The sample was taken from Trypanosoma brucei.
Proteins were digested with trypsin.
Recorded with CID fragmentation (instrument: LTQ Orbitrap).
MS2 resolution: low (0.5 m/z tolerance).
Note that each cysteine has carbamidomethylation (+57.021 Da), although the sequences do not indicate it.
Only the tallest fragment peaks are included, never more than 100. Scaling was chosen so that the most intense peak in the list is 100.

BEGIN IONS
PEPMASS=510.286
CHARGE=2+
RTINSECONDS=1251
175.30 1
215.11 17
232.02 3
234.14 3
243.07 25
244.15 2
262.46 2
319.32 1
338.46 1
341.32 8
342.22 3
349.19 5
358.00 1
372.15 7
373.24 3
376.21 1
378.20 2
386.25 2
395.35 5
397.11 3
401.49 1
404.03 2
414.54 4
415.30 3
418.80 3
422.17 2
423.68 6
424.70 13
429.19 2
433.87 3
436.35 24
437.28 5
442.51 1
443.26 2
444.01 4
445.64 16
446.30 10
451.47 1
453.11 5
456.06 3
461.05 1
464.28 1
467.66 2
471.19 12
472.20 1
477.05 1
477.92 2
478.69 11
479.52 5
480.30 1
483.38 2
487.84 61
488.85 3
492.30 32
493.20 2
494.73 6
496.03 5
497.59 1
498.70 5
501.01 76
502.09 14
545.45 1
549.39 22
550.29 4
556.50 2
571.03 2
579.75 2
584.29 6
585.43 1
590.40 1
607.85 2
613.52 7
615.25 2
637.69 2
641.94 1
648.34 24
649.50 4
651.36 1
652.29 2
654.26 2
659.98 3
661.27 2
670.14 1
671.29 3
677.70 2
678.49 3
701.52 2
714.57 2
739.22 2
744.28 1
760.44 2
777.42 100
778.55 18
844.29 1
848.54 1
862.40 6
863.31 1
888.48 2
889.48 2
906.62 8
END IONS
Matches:
* IEEVISTTK, probability 0.99
Share of listed intensity explained: 51%; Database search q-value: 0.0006; Source protein: RuvB-like helicase (Tb04.2L9.390, Q581V4); Protein positions: 6-14; Species: Trypanosoma brucei; Precursor neutral mass: 1018.557 Da; Order not fixed by the main ion series: I1-E2, T7-K9
Peaks accounted for: 349.19 (y3), 436.35 (y4), 549.39 (y5), 648.34 (y6), 777.42 (y7), 243.07 (b2), 372.15 (b3), 471.19 (b4), 584.29 (b5), 671.29 (b6), 215.11 (a2), 443.26 (a4), 501.01 (parent-H2O²⁺), 437.28 (y4 13C), 472.20 (b4 13C), 550.29 (y5 13C), 585.43 (b5 13C), 649.50 (y6 13C), 778.55 (y7 13C)